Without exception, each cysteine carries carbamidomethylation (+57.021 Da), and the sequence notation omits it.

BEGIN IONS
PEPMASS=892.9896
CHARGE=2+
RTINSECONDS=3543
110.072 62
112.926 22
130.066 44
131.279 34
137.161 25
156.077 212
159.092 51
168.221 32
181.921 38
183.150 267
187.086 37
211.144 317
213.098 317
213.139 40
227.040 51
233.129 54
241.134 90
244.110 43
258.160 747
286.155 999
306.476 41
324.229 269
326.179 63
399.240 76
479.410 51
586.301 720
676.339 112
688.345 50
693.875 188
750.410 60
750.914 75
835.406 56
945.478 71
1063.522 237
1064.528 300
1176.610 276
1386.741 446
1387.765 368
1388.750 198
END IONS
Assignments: 110.07 = immonium H | 156.08 = y1 | 159.09 = immonium W | 183.15 = LP-CO internal | 211.14 = LP internal | 213.10 = y2 | 258.16 = a2 | 286.16 = b2 | 324.23 = LPI internal | 326.18 = y3 | 399.24 = b3 | 586.30 = y5 | 693.88 = y12^2 | 750.41 = y13^2 | 750.91 = y13^2 isotope | 1063.52 = y9 | 1064.53 = y9 isotope | 1176.61 = y10 | 1386.74 = y12
Shortlist: {"WVLPILTQFTPYLGH": "99%"}
PTMs: none | Molecular formula: C89H129N19O20 | Theoretical neutral mass: 1783.9661 Da | Error: -0.8 ppm | Observed mass: 1783.965 Da | Residues whose order the peaks leave open: W1-V2, P4-I5, T7-T10, P11-Y12

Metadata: The sample derives from Homo sapiens. Fragmentation used: HCD.